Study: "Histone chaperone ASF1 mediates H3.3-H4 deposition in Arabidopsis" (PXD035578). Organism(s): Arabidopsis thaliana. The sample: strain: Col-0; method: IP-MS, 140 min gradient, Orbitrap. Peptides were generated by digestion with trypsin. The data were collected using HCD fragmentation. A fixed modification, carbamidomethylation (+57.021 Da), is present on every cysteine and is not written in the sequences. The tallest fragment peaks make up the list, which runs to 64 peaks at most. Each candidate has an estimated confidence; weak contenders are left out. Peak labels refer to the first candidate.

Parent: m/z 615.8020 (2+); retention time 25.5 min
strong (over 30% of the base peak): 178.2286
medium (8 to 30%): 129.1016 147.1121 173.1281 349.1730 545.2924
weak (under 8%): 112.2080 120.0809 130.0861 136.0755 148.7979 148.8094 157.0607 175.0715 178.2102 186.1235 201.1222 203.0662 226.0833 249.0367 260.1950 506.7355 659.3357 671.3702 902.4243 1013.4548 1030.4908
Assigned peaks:
y1+ +K	147.1121
y3+ +SD	349.1730
y5+ +PV	545.2924
y6+ +N	659.3357
y8+ +NE	902.4243
y9+ +Q	1030.4908
b2+ +SL	201.1222
y1-H2O+	129.1016
y1-NH3+	130.0861
y9-NH3+	1013.4548
y9-H2O++	506.7355
a2+	173.1281
Top hit: SLQNENPVSDK (prob. 0.99)
Modifications: none | Molecular formula: C50H83N15O21 | Precursor error: +0.5 ppm | Share of listed intensity explained: 39% | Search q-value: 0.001 | Precursor neutral mass: 1229.589 Da